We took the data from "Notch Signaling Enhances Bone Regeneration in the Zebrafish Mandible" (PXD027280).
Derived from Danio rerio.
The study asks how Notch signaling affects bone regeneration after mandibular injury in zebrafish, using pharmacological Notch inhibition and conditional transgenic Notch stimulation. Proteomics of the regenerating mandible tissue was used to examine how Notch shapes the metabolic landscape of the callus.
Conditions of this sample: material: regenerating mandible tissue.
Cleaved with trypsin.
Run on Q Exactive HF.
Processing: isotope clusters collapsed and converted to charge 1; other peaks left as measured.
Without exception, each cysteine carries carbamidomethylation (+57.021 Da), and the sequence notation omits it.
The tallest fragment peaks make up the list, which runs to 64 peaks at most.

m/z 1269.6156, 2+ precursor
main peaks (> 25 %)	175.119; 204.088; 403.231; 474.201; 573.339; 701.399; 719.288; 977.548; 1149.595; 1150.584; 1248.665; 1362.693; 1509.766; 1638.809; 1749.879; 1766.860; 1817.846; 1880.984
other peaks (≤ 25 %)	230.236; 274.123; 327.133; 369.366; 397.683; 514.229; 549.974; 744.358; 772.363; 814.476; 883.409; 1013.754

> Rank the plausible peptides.
APNDFNLQEFNVGDYIQAVLDR (0.99)

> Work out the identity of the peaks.
175.119: y1 | 327.133: internal-PND | 403.231: y3 | 474.201: internal-PNDF | 573.339: y5 | 701.399: y6 | 772.363: b7 | 814.476: y7 | 883.409: b8-NH3 | 977.548: y8 | 1149.595: y10 | 1248.665: y11 | 1362.693: y12 | 1509.766: y13 | 1638.809: y14 | 1749.879: y15-NH3 | 1766.860: y15

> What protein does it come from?
Alpha-1,4 glucan phosphorylase (pygb, A4IG19), residues 249 to 270.

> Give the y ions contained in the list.
y1, y3, y5, y6, y7, y8, y10, y11, y12, y13, y14 and y15.

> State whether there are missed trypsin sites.
Missed sites: 0.